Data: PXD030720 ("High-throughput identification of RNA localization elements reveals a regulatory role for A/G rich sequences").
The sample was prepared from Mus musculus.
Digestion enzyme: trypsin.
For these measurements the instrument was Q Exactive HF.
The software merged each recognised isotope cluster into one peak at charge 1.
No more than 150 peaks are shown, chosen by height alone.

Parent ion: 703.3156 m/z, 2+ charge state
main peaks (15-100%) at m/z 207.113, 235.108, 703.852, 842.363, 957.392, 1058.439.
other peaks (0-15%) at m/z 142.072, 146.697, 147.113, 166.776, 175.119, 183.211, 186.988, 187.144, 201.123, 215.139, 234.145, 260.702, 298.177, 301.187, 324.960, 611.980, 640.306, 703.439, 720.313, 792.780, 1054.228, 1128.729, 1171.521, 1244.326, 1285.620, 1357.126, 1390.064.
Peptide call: SFLTDSDSQYSR (0.99)
PTMs: none
Formula: C59H88N16O24
Monoisotopic mass: 1404.6157 Da
Precursor mass error: +0.6 ppm
Intensity explained: 70%
Backbone bonds with an ion: 6 of 11
Protein match: TAF5-like RNA polymerase II p300/CBP-associated factor-associated factor 65 kDa subunit 5L (Taf5l, Q91WQ5)
Organism: Mus musculus
Peaks accounted for: 175.119 (y(1)), 187.144 (internal LT-CO), 207.113 (a(2)), 215.139 (internal LT), 235.108 (b(2)), 640.306 (y(5)), 842.363 (y(7)), 957.392 (y(8)), 1058.439 (y(9)), 1171.521 (y(10))